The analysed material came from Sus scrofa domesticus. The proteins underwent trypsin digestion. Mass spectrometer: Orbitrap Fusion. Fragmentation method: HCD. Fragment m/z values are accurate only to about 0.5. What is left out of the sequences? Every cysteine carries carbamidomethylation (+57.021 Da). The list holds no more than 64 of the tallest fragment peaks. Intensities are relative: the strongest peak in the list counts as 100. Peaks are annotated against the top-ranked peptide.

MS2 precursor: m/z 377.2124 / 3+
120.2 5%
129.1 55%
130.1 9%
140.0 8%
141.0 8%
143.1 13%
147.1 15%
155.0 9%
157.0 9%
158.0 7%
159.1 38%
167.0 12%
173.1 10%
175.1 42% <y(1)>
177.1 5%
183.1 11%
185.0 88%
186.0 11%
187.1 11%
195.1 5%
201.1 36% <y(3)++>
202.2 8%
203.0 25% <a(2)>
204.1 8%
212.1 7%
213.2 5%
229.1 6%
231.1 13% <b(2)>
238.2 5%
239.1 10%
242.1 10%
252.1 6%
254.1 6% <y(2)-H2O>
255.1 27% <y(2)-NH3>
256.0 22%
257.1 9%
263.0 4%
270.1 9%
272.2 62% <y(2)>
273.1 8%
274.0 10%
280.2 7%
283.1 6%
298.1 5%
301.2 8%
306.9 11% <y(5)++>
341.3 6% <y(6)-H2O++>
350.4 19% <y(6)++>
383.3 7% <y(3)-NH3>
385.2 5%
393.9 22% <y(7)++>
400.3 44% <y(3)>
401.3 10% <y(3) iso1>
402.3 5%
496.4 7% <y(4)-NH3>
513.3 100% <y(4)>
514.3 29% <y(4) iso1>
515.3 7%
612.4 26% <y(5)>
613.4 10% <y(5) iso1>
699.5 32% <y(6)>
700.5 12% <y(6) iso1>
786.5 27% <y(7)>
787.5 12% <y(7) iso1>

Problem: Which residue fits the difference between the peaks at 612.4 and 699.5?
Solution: The gap amounts to 87.1; the matching residue is serine (S) at residue mass 87.0.

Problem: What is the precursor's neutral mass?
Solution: It is 1128.615 Da, since (m/z − 1.00728) × 3 gives that value.

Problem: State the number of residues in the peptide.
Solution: 10 residues.

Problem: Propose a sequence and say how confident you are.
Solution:
- DDLSSVLKPR - firm

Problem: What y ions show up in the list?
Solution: y1, y2, y3, y4, y5, y6 and y7.

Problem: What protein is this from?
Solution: Mucin 4, cell surface associated (A0A4X1TNC5), residues 784 to 793 (other genes whose proteins hold it: 9).

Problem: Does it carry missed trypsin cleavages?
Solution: No missed cleavages.

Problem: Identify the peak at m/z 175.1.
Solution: m/z 175.1, ion y(1), the last residue (R), charge 1+.